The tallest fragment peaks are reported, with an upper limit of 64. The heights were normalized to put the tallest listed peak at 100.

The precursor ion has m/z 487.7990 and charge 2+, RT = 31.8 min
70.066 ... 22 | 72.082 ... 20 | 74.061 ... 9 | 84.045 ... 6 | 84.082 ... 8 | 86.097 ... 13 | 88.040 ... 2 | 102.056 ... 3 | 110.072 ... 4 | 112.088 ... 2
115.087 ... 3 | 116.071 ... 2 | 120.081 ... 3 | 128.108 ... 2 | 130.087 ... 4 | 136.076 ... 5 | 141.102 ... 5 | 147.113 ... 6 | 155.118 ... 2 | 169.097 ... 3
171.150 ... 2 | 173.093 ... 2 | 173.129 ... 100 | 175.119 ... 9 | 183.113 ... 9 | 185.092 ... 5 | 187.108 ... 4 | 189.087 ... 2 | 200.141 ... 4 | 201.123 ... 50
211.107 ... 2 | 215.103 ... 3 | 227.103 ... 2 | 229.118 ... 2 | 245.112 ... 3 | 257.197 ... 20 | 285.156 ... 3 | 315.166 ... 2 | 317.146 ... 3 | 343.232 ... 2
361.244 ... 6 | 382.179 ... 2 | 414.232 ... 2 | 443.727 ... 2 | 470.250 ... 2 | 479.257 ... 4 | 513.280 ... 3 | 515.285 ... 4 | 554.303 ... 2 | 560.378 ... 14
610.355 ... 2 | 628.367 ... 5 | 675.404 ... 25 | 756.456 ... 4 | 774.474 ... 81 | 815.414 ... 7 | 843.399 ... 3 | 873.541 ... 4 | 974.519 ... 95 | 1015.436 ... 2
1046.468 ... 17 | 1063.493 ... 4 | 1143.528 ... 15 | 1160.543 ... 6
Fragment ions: y1 = 147.113 | y3 = 361.244 | y5 = 560.378 | y6 = 675.404 | y7 = 774.474 | y8 = 873.541 | b2 = 201.123 | y1-NH3 = 130.087 | y3-H2O = 343.232 | y7-H2O = 756.456 | b2-H2O = 183.113 | a1 = 74.061 | a2 = 173.129 | int(VD-CO) = 187.108 | int(AK) = 200.141 | int(VD) = 215.103 | int(DAK) = 315.166 | immonium V = 72.082 | immonium K-NH3 = 84.082 | immonium L/I = 86.097 | immonium D = 88.040
First choice: TVVDAKTLK (99%)
Modified residues: none | Chemical formula: C43H79N11O14 | Calculated mass: 973.5808 Da | Error: +2.7 ppm | Matched intensity: 56% | Bonds covered: 6 of 8 | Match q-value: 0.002 | Protein match: X-ray repair cross-complementing protein 5 (XRCC5, P13010) | Residues: 277-285 | Order taken from the database: A5-K6, T7-L8

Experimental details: Sample organism: Homo sapiens. Recorded for this sample: extract: MHC class I immunoprecipitated peptides. The peptides went into the measurement without being digested by a protease. Instrument = orbitrap.